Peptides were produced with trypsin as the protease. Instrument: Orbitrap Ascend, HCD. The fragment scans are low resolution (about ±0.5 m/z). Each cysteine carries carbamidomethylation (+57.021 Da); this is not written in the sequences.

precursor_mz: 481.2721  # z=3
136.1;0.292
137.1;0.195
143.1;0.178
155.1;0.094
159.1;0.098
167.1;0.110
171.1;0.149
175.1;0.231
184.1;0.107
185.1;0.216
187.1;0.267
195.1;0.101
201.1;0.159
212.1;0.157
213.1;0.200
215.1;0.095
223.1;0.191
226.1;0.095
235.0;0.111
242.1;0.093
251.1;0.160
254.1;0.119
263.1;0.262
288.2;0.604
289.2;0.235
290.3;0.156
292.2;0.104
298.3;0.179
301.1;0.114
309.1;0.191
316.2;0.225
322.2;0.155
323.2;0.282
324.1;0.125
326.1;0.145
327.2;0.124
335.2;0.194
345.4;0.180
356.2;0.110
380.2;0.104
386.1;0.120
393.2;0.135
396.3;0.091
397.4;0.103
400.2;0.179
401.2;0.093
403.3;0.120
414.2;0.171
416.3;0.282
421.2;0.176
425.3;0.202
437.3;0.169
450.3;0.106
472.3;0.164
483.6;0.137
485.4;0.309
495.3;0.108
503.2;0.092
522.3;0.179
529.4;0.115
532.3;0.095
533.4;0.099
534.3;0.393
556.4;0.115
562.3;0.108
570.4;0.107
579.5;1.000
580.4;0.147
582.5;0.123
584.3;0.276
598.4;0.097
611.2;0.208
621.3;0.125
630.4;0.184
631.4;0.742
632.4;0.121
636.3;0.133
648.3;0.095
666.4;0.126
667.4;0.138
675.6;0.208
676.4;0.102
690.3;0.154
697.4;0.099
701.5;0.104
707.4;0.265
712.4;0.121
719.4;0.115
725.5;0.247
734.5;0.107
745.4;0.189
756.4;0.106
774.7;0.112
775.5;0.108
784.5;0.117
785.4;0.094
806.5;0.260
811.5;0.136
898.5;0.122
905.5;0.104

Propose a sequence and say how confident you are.
VAIHYINPPNPAK[+8.0142] [confident]

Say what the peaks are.
155.1 y1 | 226.1 y2 | 323.2 y3 | 437.3 y4 | 534.3 y5 | 631.4 y6 | 316.2 y6^2 | 745.4 y7 | 579.5 y10^2 | 171.1 b2 | 421.2 b4 | 584.3 b5 | 697.4 b6 | 811.5 b7 | 136.1 Y immonium | 632.4 y6 13C

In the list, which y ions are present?
y1, y2, y3, y4, y5, y6, y7 and y10.